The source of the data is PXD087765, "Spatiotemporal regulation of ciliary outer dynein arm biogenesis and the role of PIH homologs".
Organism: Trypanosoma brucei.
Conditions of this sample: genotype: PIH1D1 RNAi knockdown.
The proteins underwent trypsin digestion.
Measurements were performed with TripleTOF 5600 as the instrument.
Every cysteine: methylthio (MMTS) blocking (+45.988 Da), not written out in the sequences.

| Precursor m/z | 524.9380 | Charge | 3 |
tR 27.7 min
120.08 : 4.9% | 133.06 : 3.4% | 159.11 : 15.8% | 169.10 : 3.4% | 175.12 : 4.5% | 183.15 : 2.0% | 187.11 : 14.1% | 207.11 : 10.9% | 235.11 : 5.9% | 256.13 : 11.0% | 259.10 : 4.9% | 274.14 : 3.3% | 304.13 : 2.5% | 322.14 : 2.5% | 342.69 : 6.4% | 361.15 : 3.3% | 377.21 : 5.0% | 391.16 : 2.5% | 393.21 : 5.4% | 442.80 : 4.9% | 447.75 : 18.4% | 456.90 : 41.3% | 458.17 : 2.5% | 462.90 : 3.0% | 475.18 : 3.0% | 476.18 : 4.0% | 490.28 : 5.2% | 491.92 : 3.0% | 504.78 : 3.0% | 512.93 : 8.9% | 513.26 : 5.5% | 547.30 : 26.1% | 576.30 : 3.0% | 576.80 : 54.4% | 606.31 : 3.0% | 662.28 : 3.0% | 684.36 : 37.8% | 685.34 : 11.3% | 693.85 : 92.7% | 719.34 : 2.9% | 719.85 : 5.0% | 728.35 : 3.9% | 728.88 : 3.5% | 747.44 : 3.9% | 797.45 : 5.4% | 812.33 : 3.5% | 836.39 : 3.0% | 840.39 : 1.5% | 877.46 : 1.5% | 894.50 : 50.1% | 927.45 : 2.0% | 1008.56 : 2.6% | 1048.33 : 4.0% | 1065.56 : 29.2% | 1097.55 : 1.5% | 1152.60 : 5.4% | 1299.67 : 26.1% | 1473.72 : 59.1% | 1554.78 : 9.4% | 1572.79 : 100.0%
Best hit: VSSFSGNPIHGIAMR
Conf.: very strong, 99%
Could also be: -
Chemical formula: C68H109N21O20S
Precursor mass error: +2.7 ppm
Protein: Uncharacterized protein (Tb09.160.2960, Q38FA6)
Residues: 584-598
Taxon: Trypanosoma brucei
Measured neutral mass: 1571.792 Da
Fragment matches:
mz,ion
175.12,y1
377.21,y3
490.28,y4
547.30,y5
684.36,y6
342.69,y6^2
797.45,y7
894.50,y8
447.75,y8^2
1008.56,y9
504.78,y9^2
1065.56,y10
1152.60,y11
576.80,y11^2
1299.67,y12
693.85,y13^2
462.90,y13^3
1473.72,y14
491.92,y14^3
187.11,b2
274.14,b3
877.46,y8-NH3
685.34,y13-NH3^2
728.35,y14-H2O^2
728.88,y14-NH3^2
169.10,b2-H2O
256.13,b3-H2O
662.28,b7-NH3
159.11,a2
1572.79,precursor
207.11,int SF-CO
235.11,int SF
259.10,int SGN
304.13,int SSF-H2O
322.14,int SSF
120.08,F immonium